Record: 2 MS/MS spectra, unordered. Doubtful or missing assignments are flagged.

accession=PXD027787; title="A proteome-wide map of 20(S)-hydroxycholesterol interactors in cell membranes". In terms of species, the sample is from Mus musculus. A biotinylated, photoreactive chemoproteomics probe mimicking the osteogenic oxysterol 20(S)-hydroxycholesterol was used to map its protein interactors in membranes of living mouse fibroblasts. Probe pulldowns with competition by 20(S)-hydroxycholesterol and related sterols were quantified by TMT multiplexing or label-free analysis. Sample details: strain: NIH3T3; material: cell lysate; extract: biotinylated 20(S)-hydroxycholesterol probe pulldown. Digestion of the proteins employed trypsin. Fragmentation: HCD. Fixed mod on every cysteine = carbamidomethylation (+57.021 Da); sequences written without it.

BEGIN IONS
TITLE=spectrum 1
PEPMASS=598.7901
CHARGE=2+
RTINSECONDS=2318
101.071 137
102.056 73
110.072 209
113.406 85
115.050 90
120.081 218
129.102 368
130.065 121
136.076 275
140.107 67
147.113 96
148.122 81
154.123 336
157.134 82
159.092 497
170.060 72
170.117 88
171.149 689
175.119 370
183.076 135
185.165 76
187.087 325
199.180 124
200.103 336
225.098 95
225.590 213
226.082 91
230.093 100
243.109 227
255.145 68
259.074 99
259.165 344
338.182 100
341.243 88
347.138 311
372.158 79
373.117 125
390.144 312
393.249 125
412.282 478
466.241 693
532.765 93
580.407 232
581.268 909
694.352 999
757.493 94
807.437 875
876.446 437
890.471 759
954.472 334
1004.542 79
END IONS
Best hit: [Carbamyl]-AQM[Oxidation]LLDQYR
Assignment confidence: 80%
Lower-ranked matches: something else 20%
Annotated peaks: y5 at 694.352; y4 at 581.268; y6 at 807.437; y7-CH4SO at 890.471; y3 at 466.241; y1 at 175.119; y7 at 954.472; b3 at 390.144; imm Y at 136.076; b2 at 243.109; imm Q at 101.071; b3-NH3 at 373.117; y2 at 338.182; b2-H2O at 225.098; y8-H2O++ at 532.765; b2-NH3 at 226.082; b1 at 115.050

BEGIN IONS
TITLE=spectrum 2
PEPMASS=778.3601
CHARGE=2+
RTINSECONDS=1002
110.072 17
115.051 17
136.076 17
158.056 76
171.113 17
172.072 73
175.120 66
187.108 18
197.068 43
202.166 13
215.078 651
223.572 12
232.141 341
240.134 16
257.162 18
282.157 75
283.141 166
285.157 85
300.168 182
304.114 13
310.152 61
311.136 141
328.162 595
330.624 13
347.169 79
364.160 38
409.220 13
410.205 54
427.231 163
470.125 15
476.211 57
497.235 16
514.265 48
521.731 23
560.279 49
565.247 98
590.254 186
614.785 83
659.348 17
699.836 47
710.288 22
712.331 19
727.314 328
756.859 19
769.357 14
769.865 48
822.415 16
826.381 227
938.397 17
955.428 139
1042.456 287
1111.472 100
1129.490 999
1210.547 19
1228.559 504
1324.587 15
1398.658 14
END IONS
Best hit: [Carbamyl]-NGLVSSEVHNEDGR
Assignment confidence: 75%
Lower-ranked matches: something else 25%
Annotated peaks: y10 at 1129.490; b2 at 215.078; b3 at 328.162; y11 at 1228.559; y2 at 232.141; y6 at 727.314; y9 at 1042.456; y7 at 826.381; y5 at 590.254; a3 at 300.168; b4 at 427.231; b3-NH3 at 311.136; y8 at 955.428; y10-H2O at 1111.472; y10++ at 565.247; y11++ at 614.785; y3 at 347.169; b1 at 158.056; y1 at 175.120; b3-H2O at 310.152; y4 at 476.211; b4-NH3 at 410.205; b5 at 514.265; y13++ at 699.836; b2-H2O at 197.068; y9++ at 521.731; y6-NH3 at 710.288; b7-H2O at 712.331; y11-H2O at 1210.547; int VS at 187.108; imm H at 110.072; int GL at 171.113; y8-NH3 at 938.397; b5-NH3 at 497.235; b12 at 1324.587; y13 at 1398.658; precursor-H2O++ at 769.357; b4-H2O at 409.220; int SSE at 304.114